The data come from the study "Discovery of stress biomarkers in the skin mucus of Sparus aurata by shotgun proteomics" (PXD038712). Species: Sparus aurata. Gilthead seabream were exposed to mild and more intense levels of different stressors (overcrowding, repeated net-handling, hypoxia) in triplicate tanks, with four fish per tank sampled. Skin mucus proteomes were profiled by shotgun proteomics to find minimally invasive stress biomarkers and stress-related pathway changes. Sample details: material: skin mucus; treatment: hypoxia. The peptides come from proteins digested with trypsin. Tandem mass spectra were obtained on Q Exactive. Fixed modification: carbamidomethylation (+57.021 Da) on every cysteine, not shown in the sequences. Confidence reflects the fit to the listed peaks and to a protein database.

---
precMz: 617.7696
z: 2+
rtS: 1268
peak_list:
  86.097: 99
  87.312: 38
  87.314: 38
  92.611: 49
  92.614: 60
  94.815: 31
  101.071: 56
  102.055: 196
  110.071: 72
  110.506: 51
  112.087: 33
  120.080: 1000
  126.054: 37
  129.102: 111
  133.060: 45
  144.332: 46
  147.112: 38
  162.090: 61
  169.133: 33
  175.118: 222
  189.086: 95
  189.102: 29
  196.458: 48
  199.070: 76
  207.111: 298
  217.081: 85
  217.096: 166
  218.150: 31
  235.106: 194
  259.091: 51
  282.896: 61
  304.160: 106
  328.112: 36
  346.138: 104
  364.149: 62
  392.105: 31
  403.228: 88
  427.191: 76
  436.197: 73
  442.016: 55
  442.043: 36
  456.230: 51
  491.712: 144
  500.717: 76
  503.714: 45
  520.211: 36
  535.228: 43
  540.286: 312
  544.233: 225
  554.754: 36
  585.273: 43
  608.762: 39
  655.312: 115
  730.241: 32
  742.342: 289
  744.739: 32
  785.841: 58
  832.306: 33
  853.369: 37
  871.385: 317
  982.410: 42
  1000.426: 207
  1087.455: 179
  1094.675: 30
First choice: FSEESDHVER
Confidence: confident, 99%
Chemical formula: C51H75N15O21
Monoisotopic mass: 1233.5262 Da
Matched intensity: 77%
Bonds covered: 9 of 9
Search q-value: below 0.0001
Neutral mass: 1233.525 Da
Explained peaks:
mz,ion
175.118,y1
304.160,y2
403.228,y3
540.286,y4
655.312,y5
742.342,y6
871.385,y7
436.197,y7++
1000.426,y8
500.717,y8++
1087.455,y9
544.233,y9++
235.106,b2
364.149,b3
832.306,b7
853.369,y7-H2O
427.191,y7-H2O++
982.410,y8-H2O
491.712,y8-H2O++
535.228,y9-H2O++
217.096,b2-H2O
346.138,b3-H2O
207.111,a2
608.762,parent-H2O++
189.086,int SE-CO
199.070,int SE-H2O
217.081,int SE
259.091,int EE
102.055,E immonium
110.071,H immonium
112.087,R-NH3 immonium
120.080,F immonium